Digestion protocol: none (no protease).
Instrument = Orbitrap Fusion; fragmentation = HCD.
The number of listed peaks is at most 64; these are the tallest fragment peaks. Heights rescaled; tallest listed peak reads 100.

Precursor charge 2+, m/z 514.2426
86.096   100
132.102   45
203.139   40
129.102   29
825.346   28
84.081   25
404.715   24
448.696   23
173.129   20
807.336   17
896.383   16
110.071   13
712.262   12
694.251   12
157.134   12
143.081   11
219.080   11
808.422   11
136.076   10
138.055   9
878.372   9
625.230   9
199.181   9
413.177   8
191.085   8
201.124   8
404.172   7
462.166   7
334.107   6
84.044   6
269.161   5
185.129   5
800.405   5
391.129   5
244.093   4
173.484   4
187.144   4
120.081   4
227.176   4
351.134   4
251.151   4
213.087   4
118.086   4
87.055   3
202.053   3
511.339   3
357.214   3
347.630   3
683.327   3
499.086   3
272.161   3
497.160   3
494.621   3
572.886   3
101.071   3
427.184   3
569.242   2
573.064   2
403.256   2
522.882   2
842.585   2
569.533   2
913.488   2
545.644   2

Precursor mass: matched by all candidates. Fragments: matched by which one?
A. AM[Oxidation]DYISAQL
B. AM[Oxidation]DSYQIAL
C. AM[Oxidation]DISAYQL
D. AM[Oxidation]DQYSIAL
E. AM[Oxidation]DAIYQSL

Choose D, AM[Oxidation]DQYSIAL. Matched b and y ions per candidate: 4 for A, 7 for B, 4 for C, 10 for D and 4 for E.

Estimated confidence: high
Fragment matches: y1 = 132.102, y2 = 203.139, y4 = 403.256, b2 = 219.080, b3 = 334.107, b4 = 462.166, b5 = 625.230, b6 = 712.262, b7 = 825.346, b8 = 896.383, y2-H2O = 185.129, b6-H2O = 694.251, b7-H2O = 807.336, b8-H2O = 878.372, a2 = 191.085, int. SI-CO = 173.129, int. SI = 201.124, int. DQ = 244.093, int. SIA = 272.161, int. M[Oxidation]DQ = 391.129, Imm-Q-NH3 = 84.044, Imm-L/I = 86.096, Imm-Q = 101.071, Imm-Y = 136.076